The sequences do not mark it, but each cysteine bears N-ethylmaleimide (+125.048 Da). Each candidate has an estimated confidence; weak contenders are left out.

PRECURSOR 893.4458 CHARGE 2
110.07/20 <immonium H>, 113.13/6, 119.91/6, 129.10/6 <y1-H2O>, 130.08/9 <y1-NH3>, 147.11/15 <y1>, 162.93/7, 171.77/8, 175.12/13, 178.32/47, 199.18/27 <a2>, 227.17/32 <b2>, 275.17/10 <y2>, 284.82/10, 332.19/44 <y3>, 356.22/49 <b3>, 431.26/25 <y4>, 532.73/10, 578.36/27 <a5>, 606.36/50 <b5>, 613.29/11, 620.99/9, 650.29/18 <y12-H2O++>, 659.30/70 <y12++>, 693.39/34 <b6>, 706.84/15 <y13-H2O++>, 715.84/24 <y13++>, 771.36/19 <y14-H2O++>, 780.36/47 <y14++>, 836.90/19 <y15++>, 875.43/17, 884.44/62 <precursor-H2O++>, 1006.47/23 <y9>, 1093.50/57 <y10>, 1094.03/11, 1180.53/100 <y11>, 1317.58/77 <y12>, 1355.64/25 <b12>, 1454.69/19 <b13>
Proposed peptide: LLELHSSSTEEEVGQK
How sure: confident
PTMs: none | Chemical formula: C75H124N20O30 | Theoretical neutral mass: 1784.8792 Da | Explained intensity: 86% | Species: Rhodotorula toruloides | Neutral mass: 1784.877 Da

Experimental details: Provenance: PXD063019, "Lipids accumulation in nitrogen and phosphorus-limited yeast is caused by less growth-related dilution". Organisms in this study: Yarrowia lipolytica and Rhodotorula toruloides. The sample: strain: IFO0880; material: cells; method: label-free data-dependent acquisition, Orbitrap Fusion Lumos. Proteins were cut into peptides with trypsin. MS2 fragmentation method: HCD.